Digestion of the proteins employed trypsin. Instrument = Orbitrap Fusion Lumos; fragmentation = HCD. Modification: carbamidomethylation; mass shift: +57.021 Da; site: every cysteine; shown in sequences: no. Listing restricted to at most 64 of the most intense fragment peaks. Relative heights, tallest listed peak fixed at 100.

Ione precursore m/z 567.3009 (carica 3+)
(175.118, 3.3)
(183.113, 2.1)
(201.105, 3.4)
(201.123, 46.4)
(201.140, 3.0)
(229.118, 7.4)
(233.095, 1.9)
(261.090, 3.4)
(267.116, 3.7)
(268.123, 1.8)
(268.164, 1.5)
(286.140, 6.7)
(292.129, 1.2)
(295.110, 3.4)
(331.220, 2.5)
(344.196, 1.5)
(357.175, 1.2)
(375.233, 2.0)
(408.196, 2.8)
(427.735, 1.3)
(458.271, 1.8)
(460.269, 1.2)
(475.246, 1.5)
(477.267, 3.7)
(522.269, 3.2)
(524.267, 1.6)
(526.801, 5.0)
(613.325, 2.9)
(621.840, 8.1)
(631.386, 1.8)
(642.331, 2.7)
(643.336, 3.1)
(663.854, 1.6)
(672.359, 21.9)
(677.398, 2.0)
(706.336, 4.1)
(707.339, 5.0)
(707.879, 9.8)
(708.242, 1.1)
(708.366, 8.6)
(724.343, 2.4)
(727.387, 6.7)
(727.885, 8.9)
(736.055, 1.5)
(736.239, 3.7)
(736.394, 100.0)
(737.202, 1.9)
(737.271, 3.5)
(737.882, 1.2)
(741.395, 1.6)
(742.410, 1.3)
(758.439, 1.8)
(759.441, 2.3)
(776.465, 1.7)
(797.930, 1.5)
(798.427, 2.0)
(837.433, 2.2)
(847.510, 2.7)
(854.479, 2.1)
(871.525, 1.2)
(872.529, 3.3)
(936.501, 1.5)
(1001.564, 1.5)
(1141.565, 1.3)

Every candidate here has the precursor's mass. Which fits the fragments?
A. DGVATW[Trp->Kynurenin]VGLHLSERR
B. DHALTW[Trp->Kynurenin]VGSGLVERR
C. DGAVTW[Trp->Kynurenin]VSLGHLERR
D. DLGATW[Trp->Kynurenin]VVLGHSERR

Option D, DLGATW[Trp->Kynurenin]VVLGHSERR.

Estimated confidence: high, 90%
Assignments: {"y1+": 175.118, "a2+": 201.123, "b2+": 229.118, "b3+": 286.140, "int(TW[Trp->Kynurenin])": 292.129, "y2+": 331.220, "b4+": 357.175, "y7++": 427.735, "y3+": 460.269, "y8++": 477.267, "y9++": 526.801, "y10-NH3++": 613.325, "y10++": 621.840, "y11-NH3++": 663.854, "y11++": 672.359, "y12++": 707.879, "y6-NH3+": 724.343, "y13-H2O++": 727.387, "y13-NH3++": 727.885, "y13++": 736.394, "y7-NH3+": 837.433, "y8-NH3+": 936.501}